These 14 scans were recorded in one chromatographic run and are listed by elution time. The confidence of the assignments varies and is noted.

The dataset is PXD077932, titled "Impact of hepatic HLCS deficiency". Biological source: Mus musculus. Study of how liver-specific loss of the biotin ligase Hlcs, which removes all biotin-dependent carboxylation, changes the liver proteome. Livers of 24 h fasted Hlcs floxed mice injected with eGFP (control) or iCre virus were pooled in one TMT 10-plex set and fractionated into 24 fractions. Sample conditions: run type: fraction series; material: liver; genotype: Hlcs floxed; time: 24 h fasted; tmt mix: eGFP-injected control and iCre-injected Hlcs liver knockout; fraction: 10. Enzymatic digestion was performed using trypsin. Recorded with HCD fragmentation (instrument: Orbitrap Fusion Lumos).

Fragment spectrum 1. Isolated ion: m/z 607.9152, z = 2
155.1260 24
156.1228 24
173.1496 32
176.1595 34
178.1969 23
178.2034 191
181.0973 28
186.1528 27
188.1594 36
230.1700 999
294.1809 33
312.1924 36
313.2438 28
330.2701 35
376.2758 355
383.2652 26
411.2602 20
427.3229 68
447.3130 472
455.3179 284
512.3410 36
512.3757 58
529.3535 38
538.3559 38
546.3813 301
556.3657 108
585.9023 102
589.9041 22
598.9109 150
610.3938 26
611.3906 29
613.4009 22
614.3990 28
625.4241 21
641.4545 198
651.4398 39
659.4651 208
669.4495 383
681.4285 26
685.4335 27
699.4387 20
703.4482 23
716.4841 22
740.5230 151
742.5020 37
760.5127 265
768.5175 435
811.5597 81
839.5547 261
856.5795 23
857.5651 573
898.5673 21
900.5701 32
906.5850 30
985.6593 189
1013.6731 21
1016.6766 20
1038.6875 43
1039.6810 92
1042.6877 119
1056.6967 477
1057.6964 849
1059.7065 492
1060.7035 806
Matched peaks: 230.1700: whole tag, 294.1809: int. PTL-18, 312.1924: int. PTL, 330.2701: a1, 376.2758: y1, 411.2602: int. PTLV, 427.3229: a2, 447.3130: y2, 455.3179: b2, 529.3535: y3-17, 538.3559: b3-18, 546.3813: y3, 556.3657: b3, 598.9109: precursor-18^2, 641.4545: y4-18, 651.4398: b4-18, 659.4651: y4, 669.4495: b4, 740.5230: a5, 742.5020: y5-18, 760.5127: y5, 768.5175: b5, 811.5597: a6, 839.5547: b6, 857.5651: y6
Top hit: K(+229.16)PTLVAK(+229.16)
Chance of being right: 90%
PTMs: a TMT 6/10/11-plex tag on K1 and a TMT 6/10/11-plex tag on K7; Neutral mass: 1213.816 Da

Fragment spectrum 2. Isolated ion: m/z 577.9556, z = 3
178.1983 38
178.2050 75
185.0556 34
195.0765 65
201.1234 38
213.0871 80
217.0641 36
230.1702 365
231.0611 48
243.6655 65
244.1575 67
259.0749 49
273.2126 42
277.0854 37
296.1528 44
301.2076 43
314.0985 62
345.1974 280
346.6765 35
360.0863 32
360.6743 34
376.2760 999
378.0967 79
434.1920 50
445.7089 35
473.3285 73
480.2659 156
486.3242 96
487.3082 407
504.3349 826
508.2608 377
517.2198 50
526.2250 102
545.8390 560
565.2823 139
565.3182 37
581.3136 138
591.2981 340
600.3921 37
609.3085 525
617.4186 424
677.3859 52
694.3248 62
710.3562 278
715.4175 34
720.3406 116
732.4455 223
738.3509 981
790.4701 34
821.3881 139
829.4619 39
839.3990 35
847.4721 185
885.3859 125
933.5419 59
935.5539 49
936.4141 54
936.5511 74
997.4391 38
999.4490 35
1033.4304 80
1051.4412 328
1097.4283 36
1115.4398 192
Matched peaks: 230.1702: whole tag, 231.0611: int. N(+0.98)D, 244.1575: y2-17^2, 259.0749: int. EM(+15.99)-18, 277.0854: int. EM(+15.99), 345.1974: b1, 376.2760: y1, 378.0967: int. M(+15.99)N(+0.98)D, 480.2659: a2, 486.3242: y2-18, 487.3082: y2-17, 504.3349: y2, 508.2608: b2, 581.3136: a3, 591.2981: b3-18, 600.3921: y3-17, 609.3085: b3, 617.4186: y3, 710.3562: a4, 715.4175: y4-17, 720.3406: b4-18, 732.4455: y4, 738.3509: b4, 821.3881: b5-64, 829.4619: y5-18, 847.4721: y5, 885.3859: b5, 936.4141: b6-64, 1051.4412: b7-64, 1097.4283: b7-18, 1115.4398: b7
Top hit: (+229.16)-DYTEM(+15.99)N(+0.98)DLQK(+229.16)
Chance of being right: 99%
PTMs: a TMT 6/10/11-plex tag on the N-terminus, oxidation on M5, deamidation on N6 and a TMT 6/10/11-plex tag on K10; Neutral mass: 1730.845 Da

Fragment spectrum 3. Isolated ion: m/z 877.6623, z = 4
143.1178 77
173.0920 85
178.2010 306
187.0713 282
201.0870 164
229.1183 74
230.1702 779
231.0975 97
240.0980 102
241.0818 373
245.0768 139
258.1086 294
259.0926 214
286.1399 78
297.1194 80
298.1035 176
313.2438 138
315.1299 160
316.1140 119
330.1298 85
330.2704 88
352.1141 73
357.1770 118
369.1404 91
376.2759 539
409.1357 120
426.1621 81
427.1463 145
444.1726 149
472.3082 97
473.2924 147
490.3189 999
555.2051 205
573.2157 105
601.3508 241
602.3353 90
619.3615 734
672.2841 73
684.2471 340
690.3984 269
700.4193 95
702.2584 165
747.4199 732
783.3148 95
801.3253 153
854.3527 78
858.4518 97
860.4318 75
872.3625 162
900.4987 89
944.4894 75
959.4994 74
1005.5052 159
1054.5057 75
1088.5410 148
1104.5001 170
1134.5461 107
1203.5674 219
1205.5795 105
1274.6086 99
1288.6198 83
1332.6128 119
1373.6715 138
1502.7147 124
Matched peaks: 173.0920: int. EA-28, 187.0713: int. EG, 201.0870: int. EA, 229.1183: int. EV, 230.1702: whole tag, 231.0975: a2, 240.0980: int. EQ-18, 241.0818: b2-18, 245.0768: int. DE, 258.1086: int. EQ, 259.0926: b2, 286.1399: int. AVD, 297.1194: int. GEQ-18, 298.1035: b3-18, 315.1299: int. GEQ, 316.1140: b3, 330.1298: int. EAE, 357.1770: int. QEV, 376.2759: y1, 427.1463: b4-18, 444.1726: int. EGEQ, 472.3082: y2-18, 473.2924: y2-17, 490.3189: y2, 555.2051: b5-18, 573.2157: b5, 601.3508: y3-18, 602.3353: y3-17, 619.3615: y3, 684.2471: b6-18, 690.3984: y4, 700.4193: int. ENK(+229.16)V, 702.2584: b6, 747.4199: y5, 783.3148: b7-18, 801.3253: b7, 854.3527: b8-18, 858.4518: y6-18, 872.3625: b8, 944.4894: y13-17^2, 1005.5052: y7, 1134.5461: y8, 1205.5795: y9
Top hit: EEGEQEVAVDEGSDENK(+229.16)VEAEEEGAENK(+229.16)
Chance of being right: 98%
PTMs: a TMT 6/10/11-plex tag on K17 and a TMT 6/10/11-plex tag on K28; Neutral mass: 3506.620 Da

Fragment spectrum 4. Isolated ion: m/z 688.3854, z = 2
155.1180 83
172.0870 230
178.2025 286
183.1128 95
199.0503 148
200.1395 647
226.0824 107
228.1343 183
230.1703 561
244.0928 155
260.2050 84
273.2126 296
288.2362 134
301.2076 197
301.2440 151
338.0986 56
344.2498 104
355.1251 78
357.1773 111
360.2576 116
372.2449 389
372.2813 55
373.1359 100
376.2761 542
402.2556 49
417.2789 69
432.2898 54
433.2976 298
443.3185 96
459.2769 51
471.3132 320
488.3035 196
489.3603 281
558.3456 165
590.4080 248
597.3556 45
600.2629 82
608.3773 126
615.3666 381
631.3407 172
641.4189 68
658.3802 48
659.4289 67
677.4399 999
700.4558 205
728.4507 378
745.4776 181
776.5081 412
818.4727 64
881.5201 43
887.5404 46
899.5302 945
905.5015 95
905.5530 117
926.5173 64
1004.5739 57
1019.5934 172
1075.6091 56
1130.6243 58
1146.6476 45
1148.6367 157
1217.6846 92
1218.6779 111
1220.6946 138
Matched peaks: 200.1395: a2, 228.1343: b2, 230.1703: whole tag, 355.1251: int. ENE-18, 357.1773: b3, 373.1359: int. ENE, 376.2761: y1, 489.3603: y2, 590.4080: y3, 600.2629: b5, 659.4289: y4-18, 677.4399: y4, 776.5081: y5, 887.5404: y6-18, 905.5530: y6, 1019.5934: y7, 1130.6243: y8-18, 1148.6367: y8
Top hit: NIENEVSTLK(+229.16)
Chance of being right: 99%
PTMs: a TMT 6/10/11-plex tag on K10; Neutral mass: 1374.756 Da

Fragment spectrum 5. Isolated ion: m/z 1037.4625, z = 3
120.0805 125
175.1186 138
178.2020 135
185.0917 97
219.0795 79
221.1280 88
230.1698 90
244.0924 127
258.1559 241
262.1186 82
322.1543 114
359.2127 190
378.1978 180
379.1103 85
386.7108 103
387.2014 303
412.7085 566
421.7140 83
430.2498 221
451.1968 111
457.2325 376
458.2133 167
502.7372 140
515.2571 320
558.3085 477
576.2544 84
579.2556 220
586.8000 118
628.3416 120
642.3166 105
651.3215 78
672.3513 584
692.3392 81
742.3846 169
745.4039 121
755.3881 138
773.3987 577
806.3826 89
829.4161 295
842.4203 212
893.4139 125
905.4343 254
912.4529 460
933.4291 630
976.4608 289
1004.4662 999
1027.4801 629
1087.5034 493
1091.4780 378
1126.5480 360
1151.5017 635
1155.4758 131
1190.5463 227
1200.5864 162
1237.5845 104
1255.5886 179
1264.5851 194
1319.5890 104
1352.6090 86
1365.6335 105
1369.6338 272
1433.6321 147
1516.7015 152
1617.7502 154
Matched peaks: 120.0805: immonium F, 175.1186: y1, 230.1698: whole tag, 258.1559: y2-64, 322.1543: y2, 359.2127: b1, 387.2014: y3-64, 430.2498: b2, 451.1968: y3, 515.2571: y4-64, 558.3085: b3, 579.2556: y4, 628.3416: y5-64, 672.3513: b4, 692.3392: y5, 742.3846: y6-64, 745.4039: a5, 755.3881: b5-18, 773.3987: b5, 806.3826: y6, 829.4161: y7-64, 893.4139: y7, 905.4343: a6, 933.4291: b6, 1004.4662: b7
Top hit: (+229.16)-EAQNTC(+57.02)AMLTTFNEVDM(+31.99)SNIQEM(+15.99)R
Chance of being right: 85%
PTMs: a TMT 6/10/11-plex tag on the N-terminus, carbamidomethylation on C6, dioxidation on M17 and oxidation on M23; Neutral mass: 3109.366 Da

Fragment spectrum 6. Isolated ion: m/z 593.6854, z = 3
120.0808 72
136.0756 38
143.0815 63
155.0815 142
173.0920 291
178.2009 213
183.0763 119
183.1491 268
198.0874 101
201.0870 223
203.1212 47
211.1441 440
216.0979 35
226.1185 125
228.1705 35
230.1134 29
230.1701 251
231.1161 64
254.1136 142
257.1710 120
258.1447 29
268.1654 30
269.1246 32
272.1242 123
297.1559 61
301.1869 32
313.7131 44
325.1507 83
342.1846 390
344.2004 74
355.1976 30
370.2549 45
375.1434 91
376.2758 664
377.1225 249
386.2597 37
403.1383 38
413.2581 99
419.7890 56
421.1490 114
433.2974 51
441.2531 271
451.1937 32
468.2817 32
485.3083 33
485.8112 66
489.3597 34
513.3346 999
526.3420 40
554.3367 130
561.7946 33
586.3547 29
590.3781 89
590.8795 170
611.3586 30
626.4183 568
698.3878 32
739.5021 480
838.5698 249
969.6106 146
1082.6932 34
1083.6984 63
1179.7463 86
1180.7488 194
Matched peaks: 143.0815: int. AA, 173.0920: a2, 183.0763: b2-18, 183.1491: int. LP-28, 198.0874: int. ASG-18, 201.0870: b2, 203.1212: int. MV-28, 211.1441: int. LP, 216.0979: int. ASG, 230.1134: int. AAS, 230.1701: whole tag, 231.1161: int. MV, 254.1136: b3-18, 257.1710: y2^2, 258.1447: int. SGL, 268.1654: int. GLP, 272.1242: b3, 313.7131: y3^2, 325.1507: b4-18, 342.1846: int. PLM, 344.2004: int. LMV, 355.1976: int. SGLP, 370.2549: y4^2, 376.2758: y1, 419.7890: y5^2, 441.2531: int. PLMV, 485.3083: y6^2, 513.3346: y2, 554.3367: int. PLMVI, 590.3781: y8^2, 626.4183: y3, 739.5021: y4, 838.5698: y5, 969.6106: y6, 1082.6932: y7, 1179.7463: y8
Top hit: EAAASGLPLMVIIHK(+229.16)
Chance of being right: 99%
PTMs: a TMT 6/10/11-plex tag on K15; Neutral mass: 1778.034 Da

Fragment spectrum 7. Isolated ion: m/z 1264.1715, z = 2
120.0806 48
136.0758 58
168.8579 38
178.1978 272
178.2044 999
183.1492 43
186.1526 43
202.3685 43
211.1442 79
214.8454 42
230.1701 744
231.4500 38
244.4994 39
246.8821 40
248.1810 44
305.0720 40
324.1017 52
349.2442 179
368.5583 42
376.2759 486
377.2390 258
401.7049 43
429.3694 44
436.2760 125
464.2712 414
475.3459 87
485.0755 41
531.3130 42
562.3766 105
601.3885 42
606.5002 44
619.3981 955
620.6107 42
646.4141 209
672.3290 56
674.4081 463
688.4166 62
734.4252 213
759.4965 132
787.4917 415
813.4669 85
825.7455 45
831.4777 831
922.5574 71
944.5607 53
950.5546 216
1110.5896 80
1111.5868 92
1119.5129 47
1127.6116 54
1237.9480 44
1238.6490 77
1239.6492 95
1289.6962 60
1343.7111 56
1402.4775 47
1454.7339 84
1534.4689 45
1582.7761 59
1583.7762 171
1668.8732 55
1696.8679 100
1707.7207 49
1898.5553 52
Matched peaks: 120.0806: immonium F, 136.0758: immonium Y, 183.1492: int. PL-28, 211.1442: int. PL, 230.1701: whole tag, 324.1017: int. YC(+57.02), 349.2442: a1, 376.2759: y1, 377.2390: b1, 436.2760: a2, 464.2712: b2, 475.3459: y2, 562.3766: y3, 601.3885: y4-18, 619.3981: y4, 646.4141: a4, 674.4081: b4, 734.4252: y5, 759.4965: a5, 787.4917: b5, 813.4669: y6-18, 831.4777: y6, 922.5574: a6, 944.5607: y7, 950.5546: b6, 1110.5896: b7, 1111.5868: b7 iso1, 1238.6490: b8, 1239.6492: b8 iso1, 1582.7761: b11, 1583.7762: b11 iso1
Top hit: (+229.16)-FSPLLYC(+57.02)QSQELPN(+0.98)GSVK(+229.16) at M+1
Chance of being right: 90%
PTMs: a TMT 6/10/11-plex tag on the N-terminus, carbamidomethylation on C7, deamidation on N14 and a TMT 6/10/11-plex tag on K18; Neutral mass: 2526.328 Da (M+1 peak)

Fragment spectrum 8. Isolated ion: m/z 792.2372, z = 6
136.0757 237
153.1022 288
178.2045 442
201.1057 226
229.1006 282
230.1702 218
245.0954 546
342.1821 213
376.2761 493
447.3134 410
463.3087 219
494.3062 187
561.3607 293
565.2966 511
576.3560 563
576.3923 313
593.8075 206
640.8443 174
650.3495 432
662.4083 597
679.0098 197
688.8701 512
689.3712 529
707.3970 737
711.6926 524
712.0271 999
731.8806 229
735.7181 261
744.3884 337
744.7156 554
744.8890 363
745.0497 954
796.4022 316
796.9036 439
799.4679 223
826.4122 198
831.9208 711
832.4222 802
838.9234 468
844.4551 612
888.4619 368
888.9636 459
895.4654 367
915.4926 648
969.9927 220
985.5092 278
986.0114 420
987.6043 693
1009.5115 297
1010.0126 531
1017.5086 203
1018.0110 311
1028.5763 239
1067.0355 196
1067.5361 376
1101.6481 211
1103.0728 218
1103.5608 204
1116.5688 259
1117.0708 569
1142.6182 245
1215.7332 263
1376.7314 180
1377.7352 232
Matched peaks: 136.0757: immonium Y, 201.1057: int. PM-28, 229.1006: int. PM, 230.1702: whole tag, 245.0954: int. PM(+15.99), 342.1821: int. PML, 376.2761: y1, 447.3134: y2, 561.3607: b3, 565.2966: b9^2, 576.3560: y3, 593.8075: b10^2, 650.3495: b11^2, 662.4083: b4, 688.8701: y10^2, 689.3712: y10^2 iso1, 707.3970: y4, 711.6926: b18^3, 712.0271: b18^3 iso1, 731.8806: b12^2, 744.3884: y11-17^2, 744.7156: b19^3, 744.8890: y11-17^2 iso1, 745.0497: b19^3 iso1, 796.4022: b13^2, 796.9036: b13^2 iso1, 799.4679: b5, 831.9208: b14^2, 832.4222: b14^2 iso1, 838.9234: y13^2, 844.4551: y5, 888.4619: b15^2, 888.9636: b15^2 iso1, 895.4654: y14^2, 915.4926: y6, 969.9927: b16^2, 1009.5115: y16^2, 1010.0126: y16^2 iso1, 1028.5763: y7, 1067.0355: b18^2, 1067.5361: b18^2 iso1, 1116.5688: b19^2, 1117.0708: b19^2 iso1, 1142.6182: y8, 1376.7314: y10, 1377.7352: y10 iso1
Top hit: (+229.16)-AFITHGGTN(+0.98)GIYEAIYHGVPM(+15.99)VGVPMLGDQPHNIAHMEAK(+229.16)
Chance of being right: 90%
PTMs: a TMT 6/10/11-plex tag on the N-terminus, deamidation on N9, oxidation on M21 and a TMT 6/10/11-plex tag on K40; Neutral mass: 4747.380 Da

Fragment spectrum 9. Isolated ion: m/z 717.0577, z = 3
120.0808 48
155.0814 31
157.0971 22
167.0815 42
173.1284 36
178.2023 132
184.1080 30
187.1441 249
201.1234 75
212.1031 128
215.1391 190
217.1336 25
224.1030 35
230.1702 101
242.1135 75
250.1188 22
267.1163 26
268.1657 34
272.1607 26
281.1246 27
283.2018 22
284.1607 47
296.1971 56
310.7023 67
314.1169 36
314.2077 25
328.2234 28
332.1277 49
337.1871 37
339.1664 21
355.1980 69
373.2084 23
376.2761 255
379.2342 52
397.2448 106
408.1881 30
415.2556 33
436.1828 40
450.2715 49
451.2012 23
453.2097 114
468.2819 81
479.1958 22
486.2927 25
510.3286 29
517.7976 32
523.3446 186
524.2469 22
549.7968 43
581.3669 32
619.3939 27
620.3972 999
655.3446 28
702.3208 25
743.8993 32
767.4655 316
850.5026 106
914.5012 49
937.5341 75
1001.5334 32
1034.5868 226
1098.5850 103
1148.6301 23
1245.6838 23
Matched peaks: 120.0808: immonium F, 155.0814: int. PG, 173.1284: int. IS-28, 184.1080: int. PN-28, 187.1441: a2, 201.1234: int. IS, 212.1031: int. PN, 215.1391: b2, 224.1030: int. PGS-18, 230.1702: whole tag, 242.1135: int. PGS, 272.1607: int. SLA, 296.1971: int. LIS-18, 310.7023: y3^2, 314.1169: int. PSM(+15.99)-18, 314.2077: int. LIS, 328.2234: b3, 332.1277: int. PSM(+15.99), 339.1664: int. PGSP, 376.2761: y1, 397.2448: b4-18, 415.2556: b4, 453.2097: int. PGSPN, 479.1958: int. PSM(+15.99)F, 510.3286: b5-18, 517.7976: y7-64^2, 523.3446: y2, 549.7968: y7^2, 581.3669: b6-18, 620.3972: y3, 655.3446: y9^2, 767.4655: y4, 850.5026: y5-64, 914.5012: y5, 937.5341: b10, 1001.5334: y6, 1034.5868: y7-64, 1098.5850: y7, 1148.6301: b12, 1245.6838: y9-64
Top hit: TLISLAPGSPNPSM(+15.99)FPFK(+229.16)
Chance of being right: 99%
PTMs: oxidation on M14 and a TMT 6/10/11-plex tag on K18; Neutral mass: 2148.151 Da

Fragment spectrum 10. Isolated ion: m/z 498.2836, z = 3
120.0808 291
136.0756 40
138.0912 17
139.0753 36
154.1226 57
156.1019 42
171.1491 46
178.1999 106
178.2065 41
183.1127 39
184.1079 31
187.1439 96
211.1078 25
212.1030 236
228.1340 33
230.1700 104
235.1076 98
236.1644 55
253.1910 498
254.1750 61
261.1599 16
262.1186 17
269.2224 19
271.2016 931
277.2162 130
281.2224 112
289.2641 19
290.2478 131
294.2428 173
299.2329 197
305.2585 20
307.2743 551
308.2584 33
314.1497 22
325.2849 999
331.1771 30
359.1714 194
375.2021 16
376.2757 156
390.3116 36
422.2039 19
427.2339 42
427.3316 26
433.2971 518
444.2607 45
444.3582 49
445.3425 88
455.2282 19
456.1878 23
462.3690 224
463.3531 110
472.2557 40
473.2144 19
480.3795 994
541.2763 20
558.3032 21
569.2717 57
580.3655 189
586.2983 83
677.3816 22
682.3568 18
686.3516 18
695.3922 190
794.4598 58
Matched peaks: 120.0808: immonium F, 211.1078: b2-17, 228.1340: b2, 230.1700: whole tag, 376.2757: y1, 422.2039: b4-17, 433.2971: y2, 558.3032: a5, 569.2717: b5-17, 580.3655: y3, 586.2983: b5, 677.3816: y4-18, 682.3568: b6-17, 695.3922: y4, 794.4598: y5
Top hit: LNPNFLVDFGK(+229.16)
Chance of being right: 99%
PTMs: a TMT 6/10/11-plex tag on K11; Neutral mass: 1491.829 Da

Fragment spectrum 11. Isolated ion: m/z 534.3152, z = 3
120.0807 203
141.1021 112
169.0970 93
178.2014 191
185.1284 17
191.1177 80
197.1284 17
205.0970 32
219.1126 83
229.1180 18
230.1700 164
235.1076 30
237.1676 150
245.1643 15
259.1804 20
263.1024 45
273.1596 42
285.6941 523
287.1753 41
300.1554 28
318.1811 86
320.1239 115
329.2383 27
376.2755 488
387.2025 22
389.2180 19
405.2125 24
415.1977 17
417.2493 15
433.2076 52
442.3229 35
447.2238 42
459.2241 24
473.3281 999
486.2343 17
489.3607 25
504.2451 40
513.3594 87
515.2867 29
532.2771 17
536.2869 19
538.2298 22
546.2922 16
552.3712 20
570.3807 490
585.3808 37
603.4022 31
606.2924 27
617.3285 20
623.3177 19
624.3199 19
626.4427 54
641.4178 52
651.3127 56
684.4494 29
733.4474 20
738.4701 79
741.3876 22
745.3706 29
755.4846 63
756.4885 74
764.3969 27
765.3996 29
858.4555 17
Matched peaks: 120.0807: immonium F, 141.1021: int. PA-28, 169.0970: int. PA, 185.1284: int. AL, 191.1177: a2, 197.1284: int. VP, 205.0970: int. FG, 219.1126: b2, 229.1180: int. LD, 230.1700: whole tag, 235.1076: int. DF-28, 237.1676: y2^2, 263.1024: int. DF, 285.6941: y3^2, 300.1554: int. ALD, 318.1811: int. FGL, 320.1239: int. DFG, 376.2755: y1, 417.2493: int. FGLV, 433.2076: int. LDFG, 447.2238: b4, 473.3281: y2, 552.3712: y3-18, 570.3807: y3, 623.3177: a6, 641.4178: y4, 651.3127: b6, 738.4701: y5, 764.3969: b7
Top hit: FALDFGLVPAPPK(+229.16)
Chance of being right: 98%
PTMs: a TMT 6/10/11-plex tag on K13; Neutral mass: 1599.924 Da

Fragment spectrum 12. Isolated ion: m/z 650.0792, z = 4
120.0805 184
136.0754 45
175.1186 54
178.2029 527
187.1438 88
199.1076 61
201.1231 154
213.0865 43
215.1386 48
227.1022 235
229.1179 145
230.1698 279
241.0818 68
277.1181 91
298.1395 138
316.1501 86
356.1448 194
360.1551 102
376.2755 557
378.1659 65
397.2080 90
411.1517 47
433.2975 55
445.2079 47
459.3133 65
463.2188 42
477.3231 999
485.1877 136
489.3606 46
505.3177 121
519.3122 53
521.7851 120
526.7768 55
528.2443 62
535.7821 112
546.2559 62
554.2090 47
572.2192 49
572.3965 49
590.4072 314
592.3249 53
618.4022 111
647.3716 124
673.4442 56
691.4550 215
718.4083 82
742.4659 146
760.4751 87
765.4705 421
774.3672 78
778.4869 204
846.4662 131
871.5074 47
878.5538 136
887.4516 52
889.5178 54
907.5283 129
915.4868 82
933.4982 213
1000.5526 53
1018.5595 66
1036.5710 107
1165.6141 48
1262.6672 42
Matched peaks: 120.0805: immonium F, 187.1438: int. TL-28, 199.1076: int. PE-28, 201.1231: a2, 215.1386: int. TL, 227.1022: int. PE, 229.1179: b2, 230.1698: whole tag, 277.1181: int. FE, 298.1395: b3-18, 316.1501: b3, 356.1448: int. PEE, 360.1551: int. FET-18, 376.2755: y1, 378.1659: int. FET, 397.2080: b4-18, 459.3133: y2-18, 463.2188: int. ESVF, 477.3231: y2, 485.1877: int. PEEE, 572.2192: int. PEEES, 572.3965: y3-18, 590.4072: y3, 673.4442: y4-18, 691.4550: y4, 760.4751: y5-18, 774.3672: b7-18, 778.4869: y5, 887.4516: b8-18, 889.5178: y6-18, 907.5283: y6, 1018.5595: y7-18, 1036.5710: y7, 1165.6141: y8, 1262.6672: y9
Top hit: VESVFETLVEDSPEEESTLTK(+229.16)
Chance of being right: 99%
PTMs: a TMT 6/10/11-plex tag on K21; Neutral mass: 2596.288 Da

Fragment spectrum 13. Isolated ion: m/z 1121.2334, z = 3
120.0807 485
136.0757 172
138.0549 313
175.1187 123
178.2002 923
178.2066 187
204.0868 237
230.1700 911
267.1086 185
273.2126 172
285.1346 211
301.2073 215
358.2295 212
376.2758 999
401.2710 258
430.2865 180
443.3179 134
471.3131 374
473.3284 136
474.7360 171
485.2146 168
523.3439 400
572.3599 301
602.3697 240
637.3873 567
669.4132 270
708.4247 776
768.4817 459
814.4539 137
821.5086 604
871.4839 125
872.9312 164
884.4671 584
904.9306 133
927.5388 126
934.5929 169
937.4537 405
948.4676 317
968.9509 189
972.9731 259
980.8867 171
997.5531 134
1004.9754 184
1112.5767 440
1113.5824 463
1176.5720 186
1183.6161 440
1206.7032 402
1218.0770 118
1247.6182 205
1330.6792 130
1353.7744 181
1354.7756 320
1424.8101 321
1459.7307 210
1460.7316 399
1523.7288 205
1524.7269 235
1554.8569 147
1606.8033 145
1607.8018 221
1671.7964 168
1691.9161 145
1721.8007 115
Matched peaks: 120.0807: immonium F, 230.1700: whole tag, 273.2126: a1, 301.2073: b1, 358.2295: b2, 376.2758: y1, 443.3179: a3, 471.3131: b3, 485.2146: int. FHEA, 523.3439: y2, 572.3599: b4, 637.3873: y3, 708.4247: y4, 821.5086: y5, 884.4671: b7-64, 934.5929: y6, 948.4676: b7, 968.9509: b15^2, 997.5531: b8-64, 1112.5767: b9-64, 1113.5824: b9-64 iso1, 1176.5720: b9, 1183.6161: b10-64, 1206.7032: y9, 1247.6182: b10, 1330.6792: b11-64, 1353.7744: y10, 1354.7756: y10 iso1, 1424.8101: y11, 1459.7307: b12-64, 1460.7316: b12-64 iso1, 1523.7288: b12, 1524.7269: b12 iso1, 1606.8033: b13-64, 1607.8018: b13-64 iso1
Top hit: (+229.16)-AGLTM(+15.99)NDIDAFEFHEAFSGQILANFK(+229.16) at M+1
Chance of being right: 60%
Neutral mass: 3360.678 Da (M+1 peak)

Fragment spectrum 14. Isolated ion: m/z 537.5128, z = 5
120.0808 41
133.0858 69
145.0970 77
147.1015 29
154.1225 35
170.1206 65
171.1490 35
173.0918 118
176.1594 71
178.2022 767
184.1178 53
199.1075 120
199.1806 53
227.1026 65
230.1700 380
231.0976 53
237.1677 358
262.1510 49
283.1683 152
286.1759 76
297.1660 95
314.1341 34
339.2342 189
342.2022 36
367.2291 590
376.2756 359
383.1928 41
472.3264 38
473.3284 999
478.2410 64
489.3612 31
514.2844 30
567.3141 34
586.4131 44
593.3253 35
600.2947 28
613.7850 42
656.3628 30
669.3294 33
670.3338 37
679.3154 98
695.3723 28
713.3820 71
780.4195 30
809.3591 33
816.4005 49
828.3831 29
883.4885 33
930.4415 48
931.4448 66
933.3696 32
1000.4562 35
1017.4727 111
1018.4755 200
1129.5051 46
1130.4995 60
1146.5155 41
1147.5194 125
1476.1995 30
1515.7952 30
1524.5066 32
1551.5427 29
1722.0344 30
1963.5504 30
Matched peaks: 145.0970: a2, 173.0918: b2, 230.1700: whole tag, 237.1677: y2^2, 286.1759: b3, 342.2022: int. LLD, 376.2756: y1, 473.3284: y2, 514.2844: b5, 567.3141: b6-18, 586.4131: y3, 656.3628: b7, 695.3723: b8-18, 713.3820: b8, 883.4885: b10
Top hit: TALLDAAGVASLLTTAEAVVTEIPK(+229.16)
Chance of being right: 90%
PTMs: a TMT 6/10/11-plex tag on K25; Neutral mass: 2682.528 Da